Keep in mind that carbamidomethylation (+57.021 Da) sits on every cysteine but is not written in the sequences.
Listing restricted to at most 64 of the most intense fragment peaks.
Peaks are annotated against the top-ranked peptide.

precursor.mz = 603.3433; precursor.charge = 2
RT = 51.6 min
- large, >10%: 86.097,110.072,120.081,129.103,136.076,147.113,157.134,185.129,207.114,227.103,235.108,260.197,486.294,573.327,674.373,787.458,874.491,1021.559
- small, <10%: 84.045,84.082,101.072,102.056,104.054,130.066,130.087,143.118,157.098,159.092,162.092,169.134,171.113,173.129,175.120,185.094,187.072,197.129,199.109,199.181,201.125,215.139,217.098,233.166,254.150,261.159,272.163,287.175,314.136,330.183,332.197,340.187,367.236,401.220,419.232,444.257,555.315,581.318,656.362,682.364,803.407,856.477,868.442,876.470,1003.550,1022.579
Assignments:
147.11 y1 +K
260.20 y2 +L
486.29 y4 +PE
573.33 y5 +S
674.37 y6 +T
787.46 y7 +L
874.49 y8 +S
1021.56 y9 +F
185.13 b2 +AL
332.20 b3 +F
419.23 b4 +S
129.10 y1-H2O
130.09 y1-NH3
555.32 y5-H2O
656.36 y6-H2O
856.48 y8-H2O
1003.55 y9-H2O
401.22 b4-H2O
157.13 a2
157.10 SP-CO internal
173.13 SL-CO internal
185.09 SP internal
197.13 LT-H2O internal
199.11 PE-CO internal
201.13 SL internal
207.11 FS-CO internal
215.14 LT internal
217.10 FS-H2O internal
227.10 PE internal
233.17 LF-CO internal
235.11 FS internal
261.16 LF internal
314.14 SPE internal
340.19 PEL internal
84.05 imm. E-H2O
84.08 imm. K-NH3
86.10 imm. L/I
102.06 imm. E
120.08 imm. F
Proposed peptides:
- ALFSLTSPELK (99%)
Modified residues: none; Molecular formula: C56H92N12O17; Precursor error: +1.4 ppm; Backbone bonds with an ion: 8 of 10; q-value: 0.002; Precursor neutral mass: 1204.672 Da; Cleavage: one end was not made by the enzyme

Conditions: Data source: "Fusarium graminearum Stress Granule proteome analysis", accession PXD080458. Organism of origin: Fusarium graminearum. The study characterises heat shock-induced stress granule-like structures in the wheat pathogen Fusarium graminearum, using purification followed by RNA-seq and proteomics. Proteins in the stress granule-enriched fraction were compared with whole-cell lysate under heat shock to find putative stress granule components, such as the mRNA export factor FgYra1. Sample details: extract: stress granule-enriched fraction. The enzyme used for digestion was trypsin. Measurements were performed with Q Exactive as the instrument.